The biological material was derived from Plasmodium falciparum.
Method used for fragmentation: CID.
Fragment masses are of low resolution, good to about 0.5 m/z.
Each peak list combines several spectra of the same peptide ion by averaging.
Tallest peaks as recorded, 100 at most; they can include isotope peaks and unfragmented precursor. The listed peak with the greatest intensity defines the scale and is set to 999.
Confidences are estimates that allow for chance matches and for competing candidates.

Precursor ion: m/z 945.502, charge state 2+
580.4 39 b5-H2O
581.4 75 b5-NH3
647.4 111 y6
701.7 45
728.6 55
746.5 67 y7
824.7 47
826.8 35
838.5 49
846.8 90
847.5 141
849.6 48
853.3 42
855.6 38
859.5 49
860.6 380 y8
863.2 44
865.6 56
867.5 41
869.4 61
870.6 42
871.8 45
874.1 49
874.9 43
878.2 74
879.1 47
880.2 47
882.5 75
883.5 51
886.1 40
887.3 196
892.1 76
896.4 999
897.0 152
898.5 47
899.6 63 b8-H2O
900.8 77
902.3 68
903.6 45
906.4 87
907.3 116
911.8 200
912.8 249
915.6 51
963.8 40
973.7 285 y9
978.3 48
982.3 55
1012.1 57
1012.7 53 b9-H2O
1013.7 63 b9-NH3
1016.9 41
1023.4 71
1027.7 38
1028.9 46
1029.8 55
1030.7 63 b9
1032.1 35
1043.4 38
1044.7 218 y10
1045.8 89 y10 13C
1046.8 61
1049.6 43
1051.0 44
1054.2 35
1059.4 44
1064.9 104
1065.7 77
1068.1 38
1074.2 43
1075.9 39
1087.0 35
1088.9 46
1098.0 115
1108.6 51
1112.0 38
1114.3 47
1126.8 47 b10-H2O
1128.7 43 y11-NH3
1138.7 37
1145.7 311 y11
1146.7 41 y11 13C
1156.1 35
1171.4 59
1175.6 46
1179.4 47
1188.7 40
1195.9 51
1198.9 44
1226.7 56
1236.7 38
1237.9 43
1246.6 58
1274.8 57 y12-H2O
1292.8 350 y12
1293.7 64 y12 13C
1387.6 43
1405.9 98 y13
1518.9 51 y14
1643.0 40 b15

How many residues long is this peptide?
It has 17 residues.

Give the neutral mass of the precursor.
Multiplying (m/z − 1.00728) by 2 gives a neutral mass of 1888.989 Da.

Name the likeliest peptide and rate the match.
QNELLFTAINVNDAVTK (near certain)